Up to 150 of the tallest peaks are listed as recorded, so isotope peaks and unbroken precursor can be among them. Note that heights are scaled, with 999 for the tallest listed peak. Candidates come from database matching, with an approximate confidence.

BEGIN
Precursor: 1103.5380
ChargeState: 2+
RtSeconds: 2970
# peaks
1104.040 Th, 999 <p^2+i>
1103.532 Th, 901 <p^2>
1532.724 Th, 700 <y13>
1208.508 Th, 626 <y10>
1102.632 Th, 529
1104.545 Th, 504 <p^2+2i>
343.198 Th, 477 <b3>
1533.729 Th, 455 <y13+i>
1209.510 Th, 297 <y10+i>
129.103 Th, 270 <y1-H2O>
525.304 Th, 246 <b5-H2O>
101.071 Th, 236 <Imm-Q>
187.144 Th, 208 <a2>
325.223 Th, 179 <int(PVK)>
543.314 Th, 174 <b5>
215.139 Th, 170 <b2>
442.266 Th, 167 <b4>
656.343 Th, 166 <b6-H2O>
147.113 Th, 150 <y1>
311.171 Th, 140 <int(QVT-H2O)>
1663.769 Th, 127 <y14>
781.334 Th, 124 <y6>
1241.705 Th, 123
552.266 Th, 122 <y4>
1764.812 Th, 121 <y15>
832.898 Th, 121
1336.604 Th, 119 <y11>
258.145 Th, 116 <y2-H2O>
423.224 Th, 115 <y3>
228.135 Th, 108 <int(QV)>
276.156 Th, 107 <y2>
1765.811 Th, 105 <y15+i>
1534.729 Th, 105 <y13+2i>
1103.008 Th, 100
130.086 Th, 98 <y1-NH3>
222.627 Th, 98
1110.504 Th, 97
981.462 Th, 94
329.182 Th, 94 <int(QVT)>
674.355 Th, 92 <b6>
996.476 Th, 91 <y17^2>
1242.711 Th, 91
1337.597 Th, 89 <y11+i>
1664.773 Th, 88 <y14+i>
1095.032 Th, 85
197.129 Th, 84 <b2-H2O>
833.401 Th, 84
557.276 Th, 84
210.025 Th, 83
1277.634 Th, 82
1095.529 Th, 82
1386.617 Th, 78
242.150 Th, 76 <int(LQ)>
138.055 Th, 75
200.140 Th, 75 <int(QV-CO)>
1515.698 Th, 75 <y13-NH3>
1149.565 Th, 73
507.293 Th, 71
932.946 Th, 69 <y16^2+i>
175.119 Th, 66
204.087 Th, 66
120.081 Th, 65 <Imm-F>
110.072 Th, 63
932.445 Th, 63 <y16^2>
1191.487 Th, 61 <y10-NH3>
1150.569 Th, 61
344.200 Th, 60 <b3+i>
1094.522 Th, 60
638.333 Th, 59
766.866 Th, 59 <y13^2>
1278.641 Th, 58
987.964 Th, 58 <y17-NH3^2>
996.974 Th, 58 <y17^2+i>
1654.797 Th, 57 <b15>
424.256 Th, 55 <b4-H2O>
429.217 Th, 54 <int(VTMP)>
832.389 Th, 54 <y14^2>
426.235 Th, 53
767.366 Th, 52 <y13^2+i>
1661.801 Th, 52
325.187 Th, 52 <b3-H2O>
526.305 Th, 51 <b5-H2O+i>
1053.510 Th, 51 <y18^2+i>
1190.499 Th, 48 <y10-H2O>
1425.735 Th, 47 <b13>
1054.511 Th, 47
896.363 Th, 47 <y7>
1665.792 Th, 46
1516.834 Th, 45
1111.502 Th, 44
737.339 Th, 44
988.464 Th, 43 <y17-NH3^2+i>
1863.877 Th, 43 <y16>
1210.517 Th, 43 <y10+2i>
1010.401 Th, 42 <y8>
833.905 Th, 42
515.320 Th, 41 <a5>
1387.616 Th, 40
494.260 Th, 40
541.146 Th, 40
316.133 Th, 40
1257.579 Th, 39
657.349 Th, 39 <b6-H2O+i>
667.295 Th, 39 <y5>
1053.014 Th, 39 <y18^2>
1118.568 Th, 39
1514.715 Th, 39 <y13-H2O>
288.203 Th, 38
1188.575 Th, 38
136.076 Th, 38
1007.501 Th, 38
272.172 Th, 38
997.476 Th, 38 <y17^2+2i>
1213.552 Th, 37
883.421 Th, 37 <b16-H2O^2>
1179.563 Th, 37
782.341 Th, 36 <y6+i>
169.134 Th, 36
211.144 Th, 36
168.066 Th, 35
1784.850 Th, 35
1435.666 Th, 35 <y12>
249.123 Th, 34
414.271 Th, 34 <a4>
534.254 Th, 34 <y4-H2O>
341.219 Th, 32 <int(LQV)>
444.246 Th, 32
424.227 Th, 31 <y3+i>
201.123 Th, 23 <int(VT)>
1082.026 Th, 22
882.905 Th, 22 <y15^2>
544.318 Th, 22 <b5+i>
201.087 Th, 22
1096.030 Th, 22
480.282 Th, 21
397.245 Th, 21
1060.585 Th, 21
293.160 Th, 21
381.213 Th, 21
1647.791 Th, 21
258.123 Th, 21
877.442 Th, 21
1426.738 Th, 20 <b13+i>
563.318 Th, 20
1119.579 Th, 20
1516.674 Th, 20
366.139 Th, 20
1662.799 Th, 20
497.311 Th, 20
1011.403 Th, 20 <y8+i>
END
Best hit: TLQVTMPVKPTNDNDEFEK (prob. 0.99)
Calculated monoisotopic mass: 2205.0623 Da
Precursor mass error: -0.4 ppm
Matched intensity: 74%
Bonds covered: 17 of 18
Source protein: Tudor domain-containing protein 3 (TDRD3, Q9H7E2)
Organism: Homo sapiens

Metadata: organism=Homo sapiens. Recorded for this sample: material: kidney tissue; method: LC-MS/MS, Q Exactive HF. Enzyme: trypsin. Fragmented using HCD.